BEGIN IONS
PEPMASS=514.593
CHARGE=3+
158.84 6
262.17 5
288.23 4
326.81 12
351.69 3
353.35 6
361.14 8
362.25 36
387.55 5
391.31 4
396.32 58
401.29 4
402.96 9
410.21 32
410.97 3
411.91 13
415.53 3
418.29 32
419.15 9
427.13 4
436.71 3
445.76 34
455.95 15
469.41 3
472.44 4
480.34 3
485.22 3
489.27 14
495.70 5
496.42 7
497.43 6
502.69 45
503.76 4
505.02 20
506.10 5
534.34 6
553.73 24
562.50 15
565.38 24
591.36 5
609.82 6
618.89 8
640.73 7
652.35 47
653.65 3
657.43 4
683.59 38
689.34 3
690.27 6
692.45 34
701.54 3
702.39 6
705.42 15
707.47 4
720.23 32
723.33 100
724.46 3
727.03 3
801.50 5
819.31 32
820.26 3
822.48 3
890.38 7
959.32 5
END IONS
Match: ASFIDWVASFGVDK
Estimated confidence: confident, 99%
Modifications: none
Formula: C73H104N16O21
Share of listed intensity explained: 61%
Peak labels:
723.33,y7
652.35,y6
362.25,y7(2+)
692.45,y12(2+)
445.76,b8(2+)
720.23,b6
819.31,b7
418.29,y4
410.21,b7(2+)
565.38,y5
505.02,y9(2+)
562.50,y10(2+)
489.27,b9(2+)
411.91,y8(2+)
326.81,y6(2+)
402.96,y8-H2O(2+)
618.89,y11(2+)
361.14,y3
640.73,b12(2+)
890.38,b8
534.34,b5
262.17,y2
591.36,b11(2+)
724.46,y7 iso1
820.26,b7 iso1
822.48,y8

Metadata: Organisms in this study: Bathymodiolus thermophilus and Bathymodiolus azoricus. Sample conditions: material: gill tissue. The digest was prepared with trypsin. Fragments were measured at unit resolution, so match them within 0.5 m/z.